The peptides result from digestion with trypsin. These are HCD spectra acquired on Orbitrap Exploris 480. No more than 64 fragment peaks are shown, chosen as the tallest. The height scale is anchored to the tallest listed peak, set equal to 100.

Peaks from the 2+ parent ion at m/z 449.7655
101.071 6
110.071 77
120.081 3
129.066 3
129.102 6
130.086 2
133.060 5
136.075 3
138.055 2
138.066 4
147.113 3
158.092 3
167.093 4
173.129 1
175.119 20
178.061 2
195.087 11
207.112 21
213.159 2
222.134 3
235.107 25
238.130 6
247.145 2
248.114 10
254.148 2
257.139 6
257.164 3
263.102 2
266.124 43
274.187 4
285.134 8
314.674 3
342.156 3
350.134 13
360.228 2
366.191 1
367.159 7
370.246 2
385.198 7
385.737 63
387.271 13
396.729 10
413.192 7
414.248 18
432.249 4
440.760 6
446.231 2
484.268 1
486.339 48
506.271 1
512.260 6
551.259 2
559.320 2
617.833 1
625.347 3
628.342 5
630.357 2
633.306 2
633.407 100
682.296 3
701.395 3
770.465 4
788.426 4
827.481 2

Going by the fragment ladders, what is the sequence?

The precursor's neutral mass is 897.516 Da, given m/z 449.7655 and charge 2+.

y ladder, read from the C-terminal end, beginning with water plus a proton (19.018):
y1 175.119: +156.101 = R
y2 274.187: +99.068 = V
y3 387.271: +113.084 = L/I
y4 486.339: +99.068 = V
y5 633.407: +147.068 = F
y6 770.465: +137.058 = H
y7 827.481: +57.016 = G
The last y ion falls 71.04 short of MH+, which corresponds to A

b fragments, read from the N-terminus, starting with one proton (1.007):
b 129.066: +128.059 = possibly Q, or A + G (order not shown)
b 266.124: +137.058 = H
b 413.192: +147.068 = F
b 512.260: +99.068 = V
b 625.347: +113.087 = L/I
Difference between MH+ less water and the last b ion: 255.17 = possibly R + V (order not shown)

Peptide: AGHFVIVR | calculated mass: 897.518 Da. The ladders do not distinguish L from I.

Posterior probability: 0.99
Marked peaks: y5 at 633.407, imm. H at 110.071, y6 2+ at 385.737, y4 at 486.339, b3 at 266.124, y1 at 175.119, y7 2+ at 414.248, y3 at 387.271, int. GH at 195.087, b3-H2O at 248.114, int. HF at 285.134, b4 at 413.192, a4 at 385.198, b5 at 512.260, a2 at 101.071, int. HF-CO at 257.139, precursor-H2O 2+ at 440.760, a3 at 238.130, y2 at 274.187, y6 at 770.465, int. GH-CO at 167.093, b6 at 625.347, y2-NH3 at 257.164, int. GHF at 342.156, imm. F at 120.081, y1-NH3 at 158.092, b2 at 129.066, y7 at 827.481, int. FVI at 360.228, int. FV at 247.145, y3-NH3 at 370.246, int. VI at 213.159, a5 at 484.268